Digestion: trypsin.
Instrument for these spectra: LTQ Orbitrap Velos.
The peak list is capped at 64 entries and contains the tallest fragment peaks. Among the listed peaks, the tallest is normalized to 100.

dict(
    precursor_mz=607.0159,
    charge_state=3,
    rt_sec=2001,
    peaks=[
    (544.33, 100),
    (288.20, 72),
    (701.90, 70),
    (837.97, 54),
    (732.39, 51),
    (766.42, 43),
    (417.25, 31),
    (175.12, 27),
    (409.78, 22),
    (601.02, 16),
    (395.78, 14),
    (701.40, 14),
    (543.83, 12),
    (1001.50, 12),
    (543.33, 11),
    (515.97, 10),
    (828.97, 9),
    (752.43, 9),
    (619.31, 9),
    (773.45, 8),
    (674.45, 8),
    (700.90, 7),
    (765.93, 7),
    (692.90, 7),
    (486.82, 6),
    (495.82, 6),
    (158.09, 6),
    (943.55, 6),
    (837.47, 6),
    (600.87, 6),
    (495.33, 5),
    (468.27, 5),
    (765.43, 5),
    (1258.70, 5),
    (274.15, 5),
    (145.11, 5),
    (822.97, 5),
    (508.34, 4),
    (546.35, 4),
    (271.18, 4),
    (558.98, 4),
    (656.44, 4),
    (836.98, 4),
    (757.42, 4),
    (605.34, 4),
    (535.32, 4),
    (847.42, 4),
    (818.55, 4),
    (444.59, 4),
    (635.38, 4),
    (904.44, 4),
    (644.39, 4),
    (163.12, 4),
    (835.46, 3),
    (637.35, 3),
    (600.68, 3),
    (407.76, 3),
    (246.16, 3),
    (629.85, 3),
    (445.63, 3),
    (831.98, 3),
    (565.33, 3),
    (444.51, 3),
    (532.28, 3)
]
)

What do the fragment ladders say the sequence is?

Taking the precursor at m/z 607.0159 with its charge of 3+, we get a neutral mass of 1818.026 Da.

The y-ion series, read from the C-terminus, with a start of 19.018 (water plus a proton):
y1 175.12: +156.10 = R
y2 288.20: +113.08 = L/I
y3 417.25: +129.05 = E
y4 532.28: +115.03 = D
y5 619.31: +87.03 = S
y6 732.39: +113.08 = L/I
y7 847.42: +115.03 = D
y8 904.44: +57.02 = G
y9 1001.50: +97.06 = P
Going from the last y ion to the whole peptide (MH+): 817.53 = a gap, left open

b-ion ladder, read starting at the N-terminus, from a single proton (1.007):
b1 274.15: +273.14 = E with the terminal +144.10
b2 546.35: +272.20 = K(+144.10)
b3 818.55: +272.20 = K(+144.10)

So the match is (itraq4)-EK(itraq4)K(itraq4)PGDLSDELR, and its mass works out to 1818.021 Da. The masses do not tell L from I, so that choice is not read from the ladders.

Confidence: 0.99
Assignments: 145.11 cleaved tag, 158.09 y1-NH3, 175.12 y1, 246.16 a1, 271.18 y2-NH3, 274.15 b1, 288.20 y2, 409.78 b3 2+, 417.25 y3, 486.82 b5 2+, 515.97 y11 3+, 532.28 y4, 535.32 b6-H2O 2+, 544.33 b6 2+, 546.35 b2, 600.87 b7 2+, 601.02 precursor-H2O 3+, 619.31 y5, 635.38 b8-H2O 2+, 637.35 y10 2+, 644.39 b8 2+, 692.90 b9-H2O 2+, 701.90 b9 2+, 732.39 y6, 757.42 b10-H2O 2+, 766.42 b10 2+, 773.45 y11 2+, 818.55 b3, 822.97 b11 2+, 847.42 y7, 904.44 y8, 1001.50 y9